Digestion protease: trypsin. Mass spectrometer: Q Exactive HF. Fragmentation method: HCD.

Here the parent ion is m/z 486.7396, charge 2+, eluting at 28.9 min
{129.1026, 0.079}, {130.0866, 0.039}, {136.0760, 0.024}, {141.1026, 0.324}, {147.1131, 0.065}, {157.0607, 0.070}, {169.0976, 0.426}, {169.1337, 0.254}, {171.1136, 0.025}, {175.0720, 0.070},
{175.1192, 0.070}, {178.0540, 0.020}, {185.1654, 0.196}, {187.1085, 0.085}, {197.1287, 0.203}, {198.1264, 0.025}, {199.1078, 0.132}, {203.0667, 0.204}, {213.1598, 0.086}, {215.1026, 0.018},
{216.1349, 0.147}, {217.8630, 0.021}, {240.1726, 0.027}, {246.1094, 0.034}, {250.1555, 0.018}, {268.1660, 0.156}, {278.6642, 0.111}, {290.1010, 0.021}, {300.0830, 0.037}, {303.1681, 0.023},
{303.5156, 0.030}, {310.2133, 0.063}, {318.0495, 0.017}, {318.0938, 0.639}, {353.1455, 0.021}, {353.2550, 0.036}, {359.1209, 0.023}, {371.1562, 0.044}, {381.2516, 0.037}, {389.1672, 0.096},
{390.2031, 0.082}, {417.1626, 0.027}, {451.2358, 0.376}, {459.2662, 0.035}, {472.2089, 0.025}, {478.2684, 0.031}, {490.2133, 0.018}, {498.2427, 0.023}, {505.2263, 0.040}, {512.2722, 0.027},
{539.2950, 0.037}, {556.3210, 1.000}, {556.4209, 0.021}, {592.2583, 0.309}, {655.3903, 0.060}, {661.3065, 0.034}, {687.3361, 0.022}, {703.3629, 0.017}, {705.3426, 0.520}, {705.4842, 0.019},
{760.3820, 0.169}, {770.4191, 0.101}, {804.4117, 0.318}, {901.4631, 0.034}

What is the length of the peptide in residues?
9 residues in total.

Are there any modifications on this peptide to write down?
No modification to report.

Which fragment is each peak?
[(175.1192, "y1 +R"), (459.2662, "y4 +ANV"), (556.3210, "y5 +P"), (278.6642, "y5++"), (655.3903, "y6 +V"), (770.4191, "y7 +D"), (203.0667, "b2 +SD"), (318.0938, "b3 +D"), (417.1626, "b4 +V"), (539.2950, "y5-NH3"), (300.0830, "b3-H2O"), (175.0720, "a2"), (290.1010, "a3"), (389.1672, "a4"), (268.1660, "int. VPA")]

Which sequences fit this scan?
SDDVPANVR
P(correct): 90%

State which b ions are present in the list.
b2, b3 and b4.

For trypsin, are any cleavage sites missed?
No, none.